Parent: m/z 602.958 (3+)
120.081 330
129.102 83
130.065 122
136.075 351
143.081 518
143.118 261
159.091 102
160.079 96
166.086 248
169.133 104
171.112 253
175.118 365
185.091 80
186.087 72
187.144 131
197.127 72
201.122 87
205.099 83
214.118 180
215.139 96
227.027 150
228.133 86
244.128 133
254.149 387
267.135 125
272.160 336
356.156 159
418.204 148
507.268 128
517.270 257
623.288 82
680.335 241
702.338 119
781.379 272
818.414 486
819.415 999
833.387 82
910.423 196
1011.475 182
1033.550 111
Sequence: (carb)-VANPSGNLTETYVQDR
How sure: 0.80
Measured neutral mass: 1805.852 Da
Peaks accounted for: imm Y at 136.075, b1+ at 143.081, y1+ at 175.118, b2+ at 214.118, NPSG internal at 356.156, y3+ at 418.204, y4+ at 517.270, y5+ at 680.335, y6+ at 781.379, y7+ at 910.423, y8+ at 1011.475

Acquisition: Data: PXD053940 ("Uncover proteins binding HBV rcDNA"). The material is from Homo sapiens. Recorded for this sample: strain: HepG2-NTCP-K7; material: cell extract; time: 5 min; extract: streptavidin bead pull-down, urea elution. Proteolytic enzyme: trypsin. MS instrument: Orbitrap Exploris 480 | fragmentation: HCD.